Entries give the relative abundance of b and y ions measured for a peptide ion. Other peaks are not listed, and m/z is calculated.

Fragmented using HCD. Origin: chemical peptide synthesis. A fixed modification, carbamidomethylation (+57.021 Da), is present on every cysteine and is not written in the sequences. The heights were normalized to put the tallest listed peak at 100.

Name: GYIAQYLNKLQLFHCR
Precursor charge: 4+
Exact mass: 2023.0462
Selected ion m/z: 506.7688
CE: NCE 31
ProductMz	I(rel)	annotation
175.12	5	y1
221.09	23	b2
236.61	3	y3²⁺
310.14	5	y4²⁺
334.18	5	b3
335.15	10	y2
366.68	4	y5²⁺
405.21	1	b4
443.58	1	y10³⁺
472.21	25	y3
487.26	6	y7²⁺
497.93	8	y11³⁺
540.62	6	y12³⁺
551.30	12	y8²⁺
564.30	20	y13³⁺
601.99	6	y14³⁺
608.32	31	y9²⁺
619.28	26	y4
656.35	4	y15³⁺
664.87	42	y10²⁺
732.36	25	y5
746.40	100	y11²⁺
810.43	17	y12²⁺
845.95	31	y13²⁺
860.42	26	y6
973.50	18	y7
1101.60	5	y8
1215.64	4	y9

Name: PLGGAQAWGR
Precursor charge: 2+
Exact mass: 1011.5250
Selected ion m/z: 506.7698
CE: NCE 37
ProductMz	I(rel)	annotation
175.12	5	y1
211.14	9	b2
232.14	4	y2
268.17	3	b3
325.19	1	b4
418.22	5	y3
489.26	7	y4
617.32	6	y5
688.35	4	y6
745.37	11	y7
802.40	100	y8
915.48	44	y9

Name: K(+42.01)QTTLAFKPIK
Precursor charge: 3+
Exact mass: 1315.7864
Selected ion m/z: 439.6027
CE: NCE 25
ProductMz	I(rel)	annotation
147.11	57	y1
260.20	6	y2
299.17	59	b2
316.71	9	y5²⁺
352.23	40	y6²⁺
357.25	66	y3
400.22	7	b3
408.77	19	y7²⁺
459.29	24	y8²⁺
485.34	25	y4
501.27	52	b4
509.82	100	y9²⁺
573.85	32	y10²⁺
585.85	10	b10²⁺
614.35	20	b5
632.41	68	y5
685.39	14	b6
703.45	85	y6
816.53	33	y7
832.46	7	b7

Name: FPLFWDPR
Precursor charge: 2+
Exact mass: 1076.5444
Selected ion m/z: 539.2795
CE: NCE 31
ProductMz	I(rel)	annotation
175.12	3	y1
245.13	10	b2
272.17	100	y2
358.21	11	b3
465.75	6	y7²⁺
505.28	4	b4
573.28	4	y4
720.35	11	y5
806.39	18	b6
833.43	11	y6
930.48	3	y7

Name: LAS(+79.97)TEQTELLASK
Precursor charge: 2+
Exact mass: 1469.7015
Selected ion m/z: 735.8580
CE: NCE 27
ProductMz	I(rel)	annotation
147.11	21	y1
185.13	51	b2
234.14	74	y2
305.18	100	y3
352.13	26	b3
418.27	54	y4
445.25	6	y8²⁺
509.77	4	y9²⁺
531.35	36	y5
560.30	3	y10²⁺
582.22	9	b5
643.80	2	y11²⁺
660.39	37	y6
710.28	5	b6
761.44	89	y7
811.32	3	b7
889.50	99	y8
940.37	4	b8
1018.54	61	y9
1053.45	7	b9
1119.59	31	y10
1166.53	4	b10
1286.59	32	y11
1357.62	5	y12

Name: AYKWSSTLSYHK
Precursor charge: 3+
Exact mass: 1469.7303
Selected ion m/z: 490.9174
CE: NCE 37
ProductMz	I(rel)	annotation
147.11	23	y1
224.12	1	y3²⁺
235.11	11	b2
267.64	6	y4²⁺
275.14	4	b4²⁺
284.17	100	y2
318.66	2	b5²⁺
324.18	4	y5²⁺
363.20	6	b3
418.22	2	y7²⁺
447.24	29	y3
461.74	1	y8²⁺
534.27	97	y4
549.28	15	b4
554.77	1	y9²⁺
594.29	2	b10²⁺
618.82	4	y10²⁺
636.31	9	b5
647.35	40	y5
723.35	6	b6
748.40	15	y6
824.39	8	b7
835.43	11	y7
922.46	17	y8
937.48	1	b8
1108.54	12	y9

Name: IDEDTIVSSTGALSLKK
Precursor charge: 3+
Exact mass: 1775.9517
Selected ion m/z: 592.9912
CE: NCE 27
ProductMz	I(rel)	annotation
147.11	6	y1
229.12	34	b2
275.21	3	y2
358.16	4	b3
358.74	2	y7²⁺
388.29	1	y3
409.26	3	y8²⁺
452.78	3	y9²⁺
473.19	3	b4
475.32	5	y4
496.29	9	y10²⁺
545.83	13	y11²⁺
574.24	10	b5
588.41	3	y5
602.37	9	y12²⁺
652.89	14	y13²⁺
659.45	3	y6
687.32	6	b6
710.41	20	y14²⁺
716.47	13	y7
774.93	64	y15²⁺
786.39	2	b7
817.51	8	y8
832.44	100	y16²⁺
904.55	10	y9
991.58	27	y10
1090.65	17	y11
1203.73	2	y12

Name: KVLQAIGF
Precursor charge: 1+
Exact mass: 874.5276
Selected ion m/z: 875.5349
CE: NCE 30
ProductMz	I(rel)	annotation
223.11	10	y2
228.17	6	b2
336.19	11	y3
341.25	18	b3
469.31	17	b4
535.29	13	y5
540.35	71	b5
648.37	9	y6
653.43	100	b6
710.46	21	b7

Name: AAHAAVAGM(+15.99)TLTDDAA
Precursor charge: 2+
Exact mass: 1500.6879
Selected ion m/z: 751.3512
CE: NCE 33
ProductMz	I(rel)	annotation
143.08	2	b2
161.09	25	y2
280.14	54	b3
325.17	5	b8²⁺
351.18	54	b4
391.15	3	y4
398.69	31	b9²⁺
422.21	89	b5
449.22	37	b10²⁺
492.19	9	y5
505.76	6	b11²⁺
521.28	100	b6
556.28	24	b12²⁺
592.32	65	b7
605.28	5	y6
613.80	2	b13²⁺
649.34	48	b8
671.31	6	b14²⁺
706.33	3	y7
706.83	1	b15²⁺
796.38	49	b9
897.42	60	b10
1010.51	17	b11
1111.56	4	b12
1226.58	4	b13
1341.61	4	b14

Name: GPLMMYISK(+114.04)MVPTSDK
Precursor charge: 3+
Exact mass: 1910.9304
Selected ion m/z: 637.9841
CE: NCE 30
ProductMz	I(rel)	annotation
147.11	6	y1
155.08	26	b2
262.14	5	y2
268.17	18	b3
274.14	7	y5²⁺
349.17	6	y3
399.21	6	b4
450.22	4	y4
510.26	10	y8²⁺
530.25	7	b5
547.27	100	y5
553.78	14	y9²⁺
610.32	7	y10²⁺
646.34	20	y6
691.85	8	y11²⁺
693.31	7	b6
757.37	8	y12²⁺
777.38	22	y7
806.39	6	b7
822.89	7	y13²⁺
879.44	5	y14²⁺
1019.52	5	y8
1106.55	16	y9
1219.64	4	y10
1266.60	3	b10

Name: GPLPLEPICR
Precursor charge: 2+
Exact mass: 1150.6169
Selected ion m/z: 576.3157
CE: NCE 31
ProductMz	I(rel)	annotation
155.08	42	b2
175.12	2	y1
268.17	9	b3
335.15	2	y2
365.22	1	b4
442.74	56	y7²⁺
499.28	2	y8²⁺
545.29	40	y4
607.34	1	b6
674.33	26	y5
787.41	16	y6
884.47	100	y7
997.55	10	y8